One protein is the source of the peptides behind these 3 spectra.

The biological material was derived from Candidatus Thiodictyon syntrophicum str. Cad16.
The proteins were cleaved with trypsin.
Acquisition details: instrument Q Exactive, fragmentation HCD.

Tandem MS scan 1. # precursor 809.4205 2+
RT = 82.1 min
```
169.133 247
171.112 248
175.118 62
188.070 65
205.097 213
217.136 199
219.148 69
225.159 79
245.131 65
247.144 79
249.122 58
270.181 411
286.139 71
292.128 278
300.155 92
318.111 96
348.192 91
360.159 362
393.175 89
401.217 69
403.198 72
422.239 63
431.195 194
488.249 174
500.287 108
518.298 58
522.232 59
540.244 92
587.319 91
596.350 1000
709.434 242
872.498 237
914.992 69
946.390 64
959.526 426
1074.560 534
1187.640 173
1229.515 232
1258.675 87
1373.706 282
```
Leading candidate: LMDAIDSYIPQPVR (0.99)
Ion assignments: 596.350 (y5), 1074.560 (y9), 959.526 (y8), 360.159 (b3), 1373.706 (y12), 709.434 (y6), 872.498 (y7), 217.136 (a2), 431.195 (b4), 1187.640 (y10), 318.111 (internal MDA), 300.155 (internal DAI), 1258.675 (y11), 403.198 (a4), 245.131 (b2), 422.239 (internal PQPV), 175.118 (y1)

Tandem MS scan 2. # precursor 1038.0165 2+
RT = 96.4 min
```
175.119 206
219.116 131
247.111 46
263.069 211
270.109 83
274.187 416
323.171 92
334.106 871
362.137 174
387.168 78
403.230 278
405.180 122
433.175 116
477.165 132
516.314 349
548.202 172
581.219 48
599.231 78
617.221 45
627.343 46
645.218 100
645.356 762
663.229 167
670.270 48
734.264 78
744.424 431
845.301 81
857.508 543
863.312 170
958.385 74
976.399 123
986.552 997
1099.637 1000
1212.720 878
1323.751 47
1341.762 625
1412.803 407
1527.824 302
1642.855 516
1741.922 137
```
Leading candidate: ADM[Oxidation]VDDAELLELVELEVR (0.99)
Ion assignments: 1099.637 (y9), 986.552 (y8), 1212.720 (y10), 334.106 (b3), 645.356 (y5), 1341.762 (y11), 857.508 (y7), 1642.855 (y14), 744.424 (y6), 274.187 (y2), 1412.803 (y12), 516.314 (y4), 1527.824 (y13), 403.230 (y3), 263.069 (internal DM[Oxidation]), 175.119 (y1), 362.137 (internal DM[Oxidation]V), 548.202 (b5), 863.312 (b8), 663.229 (b6), 1741.922 (y15), 477.165 (internal DM[Oxidation]VD), 219.116 (internal M[Oxidation]V-28), 976.399 (b9), 405.180 (a4), 433.175 (b4), 645.218 (b6-18), 270.109 (b3-64), 845.301 (b8-18), 734.264 (b7), 599.231 (b6-64), 958.385 (b9-18), 670.270 (b7-64), 1323.751 (y11-18), 627.343 (y5-18), 247.111 (internal M[Oxidation]V)

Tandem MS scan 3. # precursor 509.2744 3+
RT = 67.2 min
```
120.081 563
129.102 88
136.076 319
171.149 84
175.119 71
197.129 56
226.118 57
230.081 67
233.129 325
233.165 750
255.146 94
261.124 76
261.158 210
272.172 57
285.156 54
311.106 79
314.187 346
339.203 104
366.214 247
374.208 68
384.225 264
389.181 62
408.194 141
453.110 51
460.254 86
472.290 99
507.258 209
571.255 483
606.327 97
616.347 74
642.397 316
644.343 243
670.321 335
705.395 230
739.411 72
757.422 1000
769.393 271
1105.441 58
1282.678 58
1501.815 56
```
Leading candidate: QVGVPYIVVYM[Oxidation]NK (0.99)
Ion assignments: 757.422 (b7), 571.255 (y4), 670.321 (y5), 233.129 (internal PY-28), 136.076 (imm(Y)), 769.393 (y6), 384.225 (b4), 366.214 (b4-18), 644.343 (b6), 705.395 (y6-64), 261.158 (y2), 507.258 (y4-64), 408.194 (y3), 606.327 (y5-64), 129.102 (y1-18), 311.106 (internal YM[Oxidation]), 261.124 (internal PY), 616.347 (a6), 739.411 (b7-18), 374.208 (internal PYI), 197.129 (internal VP), 285.156 (b3)

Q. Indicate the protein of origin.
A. Elongation factor Tu (tuf, A0A2K8UDK2).

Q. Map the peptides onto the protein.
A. QVGVPYIVVYMNK (125-137), ADMVDDAELLELVELEVR (138-155), LMDAIDSYIPQPVR (194-207).

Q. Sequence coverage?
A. Together they cover 45 out of 396 residues (11%).